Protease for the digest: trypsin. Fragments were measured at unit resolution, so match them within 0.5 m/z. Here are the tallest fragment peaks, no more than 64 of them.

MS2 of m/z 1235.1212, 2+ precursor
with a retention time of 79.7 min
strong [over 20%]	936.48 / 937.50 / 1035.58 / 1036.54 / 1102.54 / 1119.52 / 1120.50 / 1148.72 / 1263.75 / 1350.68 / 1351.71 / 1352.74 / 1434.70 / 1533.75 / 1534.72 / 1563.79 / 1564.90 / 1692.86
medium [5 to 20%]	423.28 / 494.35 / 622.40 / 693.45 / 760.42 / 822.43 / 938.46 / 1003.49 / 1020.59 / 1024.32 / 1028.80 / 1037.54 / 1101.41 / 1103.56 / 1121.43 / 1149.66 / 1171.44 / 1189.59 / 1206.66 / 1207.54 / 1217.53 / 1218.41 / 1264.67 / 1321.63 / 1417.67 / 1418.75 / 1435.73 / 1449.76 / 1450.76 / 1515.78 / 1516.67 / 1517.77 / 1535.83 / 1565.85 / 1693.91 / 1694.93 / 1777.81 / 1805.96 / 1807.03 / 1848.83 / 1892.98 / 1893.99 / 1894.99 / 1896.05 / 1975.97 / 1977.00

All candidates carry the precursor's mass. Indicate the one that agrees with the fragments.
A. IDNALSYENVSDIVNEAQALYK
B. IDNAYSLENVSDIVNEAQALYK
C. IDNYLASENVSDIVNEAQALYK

Selected: B, IDNAYSLENVSDIVNEAQALYK. Counting the matched b and y ions gives 22 for A, 24 for B and 21 for C.

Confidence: 0.90
Annotation: y3 at 423.28; y4 at 494.35; y5 at 622.40; y6 at 693.45; b7-17 at 760.42; y7 at 822.43; y8 at 936.48; y8 iso1 at 937.50; b9-17 at 1003.49; b9 at 1020.59; y18^2 at 1028.80; y9 at 1035.58; y9 iso1 at 1036.54; b10-18 at 1101.41; b10-17 at 1102.54; b10-17 iso1 at 1103.56; b10 at 1119.52; b10 iso1 at 1120.50; y10 at 1148.72; y10 iso1 at 1149.66; b11-17 at 1189.59; b11 at 1206.66; y11 at 1263.75; y11 iso1 at 1264.67; b12 at 1321.63; y12 at 1350.68; y12 iso1 at 1351.71; b13-17 at 1417.67; b13-17 iso1 at 1418.75; b13 at 1434.70; b13 iso1 at 1435.73; y13 at 1449.76; y13 iso1 at 1450.76; b14-18 at 1515.78; b14-17 at 1516.67; b14-17 iso1 at 1517.77; b14 at 1533.75; b14 iso1 at 1534.72; y14 at 1563.79; y14 iso1 at 1564.90; y15 at 1692.86; y15 iso1 at 1693.91; y16 at 1805.96; y16 iso1 at 1807.03; y17 at 1892.98; y17 iso1 at 1893.99; b18 at 1975.97; b18 iso1 at 1977.00